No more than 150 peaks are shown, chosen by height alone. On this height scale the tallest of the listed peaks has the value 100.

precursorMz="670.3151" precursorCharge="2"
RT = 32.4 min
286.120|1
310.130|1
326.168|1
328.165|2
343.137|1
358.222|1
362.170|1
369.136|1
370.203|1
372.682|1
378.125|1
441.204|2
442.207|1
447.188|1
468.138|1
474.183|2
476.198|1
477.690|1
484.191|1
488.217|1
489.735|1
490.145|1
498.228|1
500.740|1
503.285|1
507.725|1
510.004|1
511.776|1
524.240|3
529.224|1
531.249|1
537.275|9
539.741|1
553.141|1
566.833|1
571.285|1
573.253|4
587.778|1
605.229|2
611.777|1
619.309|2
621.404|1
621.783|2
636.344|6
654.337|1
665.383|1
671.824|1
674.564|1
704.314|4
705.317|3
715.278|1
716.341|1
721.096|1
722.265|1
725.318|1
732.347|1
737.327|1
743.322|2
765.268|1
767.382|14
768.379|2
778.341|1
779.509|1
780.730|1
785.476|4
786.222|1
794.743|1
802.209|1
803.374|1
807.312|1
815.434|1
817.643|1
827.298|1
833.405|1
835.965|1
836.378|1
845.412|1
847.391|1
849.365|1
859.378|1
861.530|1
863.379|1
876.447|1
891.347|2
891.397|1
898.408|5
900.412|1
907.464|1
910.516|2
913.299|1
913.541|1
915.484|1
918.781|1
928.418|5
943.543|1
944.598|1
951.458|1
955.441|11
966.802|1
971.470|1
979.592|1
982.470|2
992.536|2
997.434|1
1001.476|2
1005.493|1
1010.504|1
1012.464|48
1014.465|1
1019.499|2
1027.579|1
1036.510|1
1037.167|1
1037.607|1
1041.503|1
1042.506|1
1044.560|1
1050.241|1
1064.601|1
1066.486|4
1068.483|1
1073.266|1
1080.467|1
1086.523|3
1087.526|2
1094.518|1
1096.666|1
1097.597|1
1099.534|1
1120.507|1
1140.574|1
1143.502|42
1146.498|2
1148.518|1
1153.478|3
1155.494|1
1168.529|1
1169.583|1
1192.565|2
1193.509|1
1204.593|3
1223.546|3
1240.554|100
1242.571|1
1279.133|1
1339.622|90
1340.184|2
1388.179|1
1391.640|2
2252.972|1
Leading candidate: VPMGGMMVRQSF - confident, 99%
PTMs: none
Chemical formula: C57H94N16O15S3
Calculated mass: 1338.6247 Da
Precursor mass error: -6.7 ppm
Bonds covered: 8 of 11
From protein: Proteasome subunit beta type-6 (PSMB6, P28072)
Order not fixed by the main ion series: G5-M6, R9-S11
Peak labels: y11 at 1240.554 | precursor at 1339.622 | y9 at 1012.464 | y10 at 1143.502 | y6 at 767.382 | y8 at 955.441 | y4 at 537.275 | y5 at 636.344 | b6 at 573.253 | y11-17 at 1223.546 | y5-17 at 619.309 | internal PMGGMM at 605.229 | y6 isotope at 768.379 | b3 at 328.165 | internal PMGGM at 474.183 | y7-17^2+ at 441.204 | y9-17^2+ at 498.228 | y11-18^2+ at 611.777 | b11^2+ at 587.778 | internal PMGG at 343.137 | internal PMG at 286.120

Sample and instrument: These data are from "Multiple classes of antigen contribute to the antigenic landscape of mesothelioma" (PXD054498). Source organism: Homo sapiens. Experimental condition: material: pleural effusion cells; clinical group: epithelioid malignant pleural mesothelioma; extract: HLA class I peptides (W6/32 immunoprecipitation). No protease was used to prepare these peptides. Data were collected on Bruker Daltonics timsTOF series.